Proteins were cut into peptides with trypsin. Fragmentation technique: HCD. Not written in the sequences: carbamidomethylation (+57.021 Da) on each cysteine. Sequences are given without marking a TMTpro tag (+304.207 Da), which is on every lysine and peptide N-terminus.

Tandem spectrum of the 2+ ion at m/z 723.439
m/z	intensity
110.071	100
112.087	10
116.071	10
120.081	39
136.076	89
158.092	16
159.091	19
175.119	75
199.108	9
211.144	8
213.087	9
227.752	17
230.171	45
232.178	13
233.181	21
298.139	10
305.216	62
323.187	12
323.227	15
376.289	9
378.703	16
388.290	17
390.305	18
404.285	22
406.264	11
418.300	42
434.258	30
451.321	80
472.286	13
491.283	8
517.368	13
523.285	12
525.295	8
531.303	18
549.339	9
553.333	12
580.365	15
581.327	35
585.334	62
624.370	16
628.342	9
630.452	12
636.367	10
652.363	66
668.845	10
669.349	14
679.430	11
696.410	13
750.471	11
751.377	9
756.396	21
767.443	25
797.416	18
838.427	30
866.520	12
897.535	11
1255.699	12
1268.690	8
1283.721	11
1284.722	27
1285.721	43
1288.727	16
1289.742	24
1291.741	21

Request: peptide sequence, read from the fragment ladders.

Precursor m/z = 723.439, charge = 2+, neutral mass = 1444.863 Da.

y series | from C-terminus | start H2O + H+ (19.018):
y1 451.321: +432.303 = K(+304.21)
y2 580.365: +129.044 = E
y3 679.430: +99.065 = V
y4 750.471: +71.041 = A
y5 897.535: +147.064 = F
Going from the last y ion to the whole peptide (MH+): 548.34 = a gap consistent with F + P, or L/I + M, after taking off the terminal +304.21

With a proton (1.007) as the starting point, the b ladder from the N-terminus reads:
b1 418.300: +417.293 = L/I with the terminal +304.21
b2 549.339: +131.039 = M
b3 696.410: +147.071 = F
b4 767.443: +71.033 = A
b5 866.520: +99.077 = V
Last b ion to whole peptide (MH+, less water): 561.34 = a gap consistent with E + K(+304.21)

Assigned peptide LMFAVEK, theoretical mass 1444.861 Da. These steps cannot tell L from I.

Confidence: very strong
Fragment annotation: y1 (451.32), y2 (580.37), y3 (679.43), y4 (750.47), y5 (897.54), b1 (418.30), b2 (549.34), b3 (696.41), b4 (767.44), b5 (866.52), a1 (390.31), immonium F (120.08), tag ion (305.22)